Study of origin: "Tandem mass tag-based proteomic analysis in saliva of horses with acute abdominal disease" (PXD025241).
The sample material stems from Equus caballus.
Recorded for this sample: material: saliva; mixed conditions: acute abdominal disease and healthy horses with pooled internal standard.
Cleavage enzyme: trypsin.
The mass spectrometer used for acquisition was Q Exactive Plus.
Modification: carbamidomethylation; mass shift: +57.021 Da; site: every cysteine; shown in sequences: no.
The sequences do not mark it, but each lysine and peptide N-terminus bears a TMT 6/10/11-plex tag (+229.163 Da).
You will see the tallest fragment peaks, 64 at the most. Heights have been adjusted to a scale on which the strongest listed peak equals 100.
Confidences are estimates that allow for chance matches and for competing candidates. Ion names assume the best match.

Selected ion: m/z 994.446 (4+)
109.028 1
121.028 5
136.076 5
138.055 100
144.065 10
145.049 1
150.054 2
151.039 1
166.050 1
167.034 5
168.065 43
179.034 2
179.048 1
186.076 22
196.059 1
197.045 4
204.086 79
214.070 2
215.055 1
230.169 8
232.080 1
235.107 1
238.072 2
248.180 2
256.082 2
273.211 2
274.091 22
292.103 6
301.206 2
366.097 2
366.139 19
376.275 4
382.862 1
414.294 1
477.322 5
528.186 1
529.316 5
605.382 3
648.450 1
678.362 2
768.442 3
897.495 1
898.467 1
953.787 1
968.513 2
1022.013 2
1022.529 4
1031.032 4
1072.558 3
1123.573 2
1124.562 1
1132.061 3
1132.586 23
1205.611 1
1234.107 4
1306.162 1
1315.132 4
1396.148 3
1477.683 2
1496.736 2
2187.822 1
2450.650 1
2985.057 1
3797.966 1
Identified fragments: none made
Ranking: unknown
Measured neutral mass: 3973.755 Da